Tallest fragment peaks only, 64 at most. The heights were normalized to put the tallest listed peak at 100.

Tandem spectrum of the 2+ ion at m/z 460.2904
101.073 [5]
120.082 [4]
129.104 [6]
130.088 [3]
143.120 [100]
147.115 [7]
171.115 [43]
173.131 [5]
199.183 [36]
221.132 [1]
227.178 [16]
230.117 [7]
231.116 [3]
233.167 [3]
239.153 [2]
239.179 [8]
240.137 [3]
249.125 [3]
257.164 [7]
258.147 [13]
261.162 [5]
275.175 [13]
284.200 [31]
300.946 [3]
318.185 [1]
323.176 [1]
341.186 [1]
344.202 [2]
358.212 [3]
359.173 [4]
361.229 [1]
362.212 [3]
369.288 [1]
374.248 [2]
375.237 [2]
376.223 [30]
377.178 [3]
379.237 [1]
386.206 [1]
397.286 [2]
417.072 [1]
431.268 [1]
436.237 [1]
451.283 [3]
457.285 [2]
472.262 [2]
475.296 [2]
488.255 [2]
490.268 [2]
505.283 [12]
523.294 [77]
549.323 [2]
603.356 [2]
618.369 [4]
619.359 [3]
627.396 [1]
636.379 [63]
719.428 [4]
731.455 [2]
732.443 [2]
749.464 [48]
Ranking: {"GLLIFTQK": 0.99}
Mods: none | Calculated monoisotopic mass: 918.5539 Da | Precursor mass error: +13.5 ppm | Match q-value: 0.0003 | Neutral mass: 918.566 Da | Order not fixed by the main ion series: G1-L2
Annotated peaks:
a2: 143.120
y4: 523.294
y5: 636.379
y6: 749.464
b2: 171.115
int. LL-CO: 199.183
b3: 284.200
y3: 376.223
int. LL: 227.178
y2-NH3: 258.147
y2: 275.175
y4-H2O: 505.283
int. TQ: 230.117
y2-H2O: 257.164
y1: 147.115
y1-H2O: 129.104
int. IF: 261.162
imm(Q): 101.073
imm(F): 120.082
y5-H2O: 618.369
int. FT-H2O: 231.116
precursor-H2O++: 451.283
int. FT: 249.125
y1-NH3: 130.088
int. IFT: 362.212
int. IF-CO: 233.167
y5-NH3: 619.359
y3-H2O: 358.212
y6-NH3: 732.443
y6-H2O: 731.455
int. LIFT: 475.296
y6++: 375.237
int. LIF: 374.248
b4: 397.286
int. IFT-H2O: 344.202
a4: 369.288
int. FT-CO: 221.132
b6-H2O: 627.396

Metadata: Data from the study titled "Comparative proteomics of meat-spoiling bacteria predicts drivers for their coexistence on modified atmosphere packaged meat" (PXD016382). Sample details: material: bacterial cells; medium: meat simulation medium; time: exponential growth phase. The proteins had been digested by trypsin. For these measurements the instrument was Q Exactive HF-X and fragmentation was done by HCD.